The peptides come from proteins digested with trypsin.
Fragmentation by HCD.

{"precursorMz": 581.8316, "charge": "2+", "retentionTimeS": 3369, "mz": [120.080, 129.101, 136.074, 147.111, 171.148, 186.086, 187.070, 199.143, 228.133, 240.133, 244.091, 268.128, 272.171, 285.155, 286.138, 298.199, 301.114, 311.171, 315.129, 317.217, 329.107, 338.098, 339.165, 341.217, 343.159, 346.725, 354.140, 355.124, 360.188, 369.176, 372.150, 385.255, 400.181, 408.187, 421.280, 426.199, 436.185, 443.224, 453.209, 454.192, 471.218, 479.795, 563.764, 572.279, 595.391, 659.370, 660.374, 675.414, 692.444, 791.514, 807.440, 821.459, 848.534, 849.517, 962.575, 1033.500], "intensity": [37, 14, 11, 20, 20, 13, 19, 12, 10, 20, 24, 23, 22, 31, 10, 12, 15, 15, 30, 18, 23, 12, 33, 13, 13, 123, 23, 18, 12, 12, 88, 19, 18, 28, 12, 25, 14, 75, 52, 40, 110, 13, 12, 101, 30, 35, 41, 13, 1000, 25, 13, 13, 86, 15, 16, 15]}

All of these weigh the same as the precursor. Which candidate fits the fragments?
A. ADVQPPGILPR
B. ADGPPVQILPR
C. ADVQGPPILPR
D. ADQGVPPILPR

D: ADQGVPPILPR.

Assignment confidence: high, 99%
Annotated peaks: y6 at 692.44, y6++ at 346.73, b5 at 471.22, b4 at 372.15, y8 at 848.53, a5 at 443.22, b5-H2O at 453.21, b5-NH3 at 454.19, internal QGV at 285.16, b3 at 315.13, y5 at 595.39, y7 at 791.51, internal DQ at 244.09, b4-H2O at 354.14, y2 at 272.17, y3 at 385.26, b2 at 187.07, internal DQGV at 400.18, b4-NH3 at 355.12, internal DQG at 301.11, internal QG at 186.09, y6-NH3 at 675.41, internal PPIL at 421.28, y5++ at 298.20